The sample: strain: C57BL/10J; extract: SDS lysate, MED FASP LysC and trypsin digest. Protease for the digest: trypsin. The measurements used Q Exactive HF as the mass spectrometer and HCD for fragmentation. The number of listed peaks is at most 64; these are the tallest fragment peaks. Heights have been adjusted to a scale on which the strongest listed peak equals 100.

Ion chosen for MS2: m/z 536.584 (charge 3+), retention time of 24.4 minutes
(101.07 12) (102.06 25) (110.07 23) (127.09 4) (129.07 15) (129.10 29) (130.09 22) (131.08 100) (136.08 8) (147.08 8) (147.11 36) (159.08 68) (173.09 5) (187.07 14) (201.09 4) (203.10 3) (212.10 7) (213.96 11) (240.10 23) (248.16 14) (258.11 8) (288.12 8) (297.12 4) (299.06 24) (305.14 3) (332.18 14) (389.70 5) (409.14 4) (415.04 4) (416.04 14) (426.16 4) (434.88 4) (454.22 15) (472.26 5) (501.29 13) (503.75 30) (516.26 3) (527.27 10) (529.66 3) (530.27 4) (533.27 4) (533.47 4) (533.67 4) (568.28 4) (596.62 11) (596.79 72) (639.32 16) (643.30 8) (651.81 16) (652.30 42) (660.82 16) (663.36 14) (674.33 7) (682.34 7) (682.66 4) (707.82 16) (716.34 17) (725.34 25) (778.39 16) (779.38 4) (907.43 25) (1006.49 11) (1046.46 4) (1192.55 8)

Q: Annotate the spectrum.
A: 147.11 -> y1 +K; 248.16 -> y2 +T; 663.36 -> y6; 332.18 -> y6²⁺; 778.39 -> y7 +N[Deamidated]; 389.70 -> y7²⁺; 907.43 -> y8 +E; 454.22 -> y8²⁺; 1006.49 -> y9 +V; 503.75 -> y9²⁺; 568.28 -> y10²⁺ +E; 1192.55 -> y11 +G; 596.79 -> y11²⁺; 660.82 -> y12²⁺ +Q; 725.34 -> y13²⁺ +E; 159.08 -> b2 +SA; 288.12 -> b3 +E; 129.10 -> y1-H2O; 130.09 -> y1-NH3; 651.81 -> y12-H2O²⁺; 652.30 -> y12-NH3²⁺; 716.34 -> y13-H2O²⁺; 131.08 -> a2; 173.09 -> internal-AE-CO; 187.07 -> internal-GE; 201.09 -> internal-AE; 240.10 -> internal-EQ-H2O; 258.11 -> internal-EQ; 101.07 -> Imm-Q; 102.06 -> Imm-E

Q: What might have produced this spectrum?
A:
- SAEQGEVEN[Deamidated]GRCVTK | 99%